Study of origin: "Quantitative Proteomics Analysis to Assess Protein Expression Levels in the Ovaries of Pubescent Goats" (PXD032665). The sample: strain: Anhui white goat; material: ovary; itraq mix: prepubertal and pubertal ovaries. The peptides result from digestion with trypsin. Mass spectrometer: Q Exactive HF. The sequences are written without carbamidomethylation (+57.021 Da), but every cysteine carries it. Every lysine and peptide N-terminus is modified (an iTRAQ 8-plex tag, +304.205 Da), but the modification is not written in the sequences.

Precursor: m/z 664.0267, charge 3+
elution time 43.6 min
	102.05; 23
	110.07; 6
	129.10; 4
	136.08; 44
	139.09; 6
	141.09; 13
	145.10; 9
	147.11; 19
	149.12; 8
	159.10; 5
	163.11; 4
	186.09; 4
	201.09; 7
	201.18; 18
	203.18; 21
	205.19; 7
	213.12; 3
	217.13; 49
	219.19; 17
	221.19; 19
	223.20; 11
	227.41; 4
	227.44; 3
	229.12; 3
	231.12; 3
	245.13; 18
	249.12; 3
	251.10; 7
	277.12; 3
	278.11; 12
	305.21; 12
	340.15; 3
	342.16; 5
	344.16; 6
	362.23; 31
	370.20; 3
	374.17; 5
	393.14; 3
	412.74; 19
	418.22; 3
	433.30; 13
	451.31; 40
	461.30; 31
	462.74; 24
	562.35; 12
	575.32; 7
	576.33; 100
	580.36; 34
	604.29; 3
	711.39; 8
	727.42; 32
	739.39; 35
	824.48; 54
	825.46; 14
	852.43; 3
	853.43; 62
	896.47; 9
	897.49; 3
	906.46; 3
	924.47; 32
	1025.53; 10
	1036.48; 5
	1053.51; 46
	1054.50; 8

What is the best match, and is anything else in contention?
* GVDYNAEIPFEK (very strong, 99%)

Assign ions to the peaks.
451.31 (y1) | 580.36 (y2) | 727.42 (y3) | 824.48 (y4) | 412.74 (y4(2+)) | 362.23 (b1) | 461.30 (b2) | 576.33 (b3) | 739.39 (b4) | 853.43 (b5) | 924.47 (b6) | 1053.51 (b7) | 562.35 (y2-18) | 906.46 (b6-18) | 1036.48 (b7-17) | 433.30 (a2) | 711.39 (a4) | 896.47 (a6) | 186.09 (int(NA)) | 201.09 (int(AE)) | 217.13 (int(PF-28)) | 245.13 (int(PF)) | 277.12 (int(FE)) | 278.11 (int(YN)) | 374.17 (int(PFE)) | 393.14 (int(DYN)) | 102.05 (imm E) | 136.08 (imm Y)